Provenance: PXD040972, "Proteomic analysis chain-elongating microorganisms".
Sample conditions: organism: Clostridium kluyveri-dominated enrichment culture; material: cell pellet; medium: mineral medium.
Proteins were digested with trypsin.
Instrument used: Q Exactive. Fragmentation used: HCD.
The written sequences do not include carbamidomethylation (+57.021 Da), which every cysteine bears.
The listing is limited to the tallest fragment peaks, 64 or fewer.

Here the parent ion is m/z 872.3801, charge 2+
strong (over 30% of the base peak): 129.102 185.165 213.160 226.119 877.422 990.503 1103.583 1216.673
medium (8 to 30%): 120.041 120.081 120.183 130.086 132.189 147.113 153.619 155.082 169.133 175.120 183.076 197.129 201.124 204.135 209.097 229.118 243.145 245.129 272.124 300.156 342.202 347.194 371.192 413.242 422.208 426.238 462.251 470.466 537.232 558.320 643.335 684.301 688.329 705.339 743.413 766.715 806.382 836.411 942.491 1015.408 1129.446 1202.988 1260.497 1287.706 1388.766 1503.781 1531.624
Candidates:
  IVEAAMNSEDFDSMGK 99%
Mods: none
Formula: C72H114N18O28S2
Error: -2.0 ppm
Backbone bonds with an ion: 11 of 15
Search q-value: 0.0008
Stretches of unproven order: I1-V2, S8-D10, S13-M14
Peak annotations: a2+ (185.165), b2+ (213.160), y1-H2O+ (129.102), y2+ (204.135), y9+ (1015.408), int VEA (300.156), y4+ (422.208), y11+ (1260.497), y10+ (1129.446), y6+ (684.301), int EAA (272.124), imm. F (120.081), y1+ (147.113), y1-NH3+ (130.086), b3+ (342.202), y14+ (1531.624), y5+ (537.232), b4+ (413.242), int VEAA (371.192)